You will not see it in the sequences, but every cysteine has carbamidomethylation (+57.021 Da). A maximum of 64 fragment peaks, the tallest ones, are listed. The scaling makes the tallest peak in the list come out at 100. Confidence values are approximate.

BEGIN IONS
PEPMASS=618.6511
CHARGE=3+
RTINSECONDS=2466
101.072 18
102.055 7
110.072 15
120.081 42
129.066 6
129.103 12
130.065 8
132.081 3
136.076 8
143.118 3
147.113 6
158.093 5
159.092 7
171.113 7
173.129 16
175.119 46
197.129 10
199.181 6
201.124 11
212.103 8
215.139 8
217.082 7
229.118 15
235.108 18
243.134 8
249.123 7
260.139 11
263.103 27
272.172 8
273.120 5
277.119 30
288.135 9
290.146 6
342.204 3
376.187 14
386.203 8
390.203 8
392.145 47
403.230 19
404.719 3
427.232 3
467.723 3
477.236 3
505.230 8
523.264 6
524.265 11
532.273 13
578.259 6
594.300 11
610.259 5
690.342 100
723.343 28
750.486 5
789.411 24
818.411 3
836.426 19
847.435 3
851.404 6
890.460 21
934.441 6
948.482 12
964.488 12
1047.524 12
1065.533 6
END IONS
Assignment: LGNTHAELQTVASELDR (0.99)
Mods: none
Molecular formula: C77H128N24O29
Monoisotopic mass: 1852.9279 Da
Share of listed intensity explained: 57%
Bond coverage: 13 of 16
Stretches of unproven order: L1-G2, N3-T4, A12-S13
Identified fragments: 175.119 [y1+]; 290.146 [y2+]; 403.230 [y3+]; 532.273 [y4+]; 690.342 [y6+]; 789.411 [y7+]; 890.460 [y8+]; 171.113 [b2+]; 386.203 [b4+]; 523.264 [b5+]; 594.300 [b6+]; 723.343 [b7+]; 836.426 [b8+]; 964.488 [b9+]; 1065.533 [b10+]; 158.093 [y1-NH3+]; 273.120 [y2-NH3+]; 818.411 [b8-H2O+]; 1047.524 [b10-H2O+]; 524.265 [b10-H2O++]; 143.118 [a2+]; 173.129 [internal TV-CO]; 201.124 [internal TV]; 215.139 [internal EL-CO]; 217.082 [internal SE]; 229.118 [internal LD]; 243.134 [internal EL]; 101.072 [immonium Q]; 102.055 [immonium E]; 110.072 [immonium H]

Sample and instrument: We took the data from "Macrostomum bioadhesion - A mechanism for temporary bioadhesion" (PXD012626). Taxon: Macrostomum lignano. The enzyme used for digestion was trypsin. Instrument used: Q Exactive. Fragmentation used: HCD.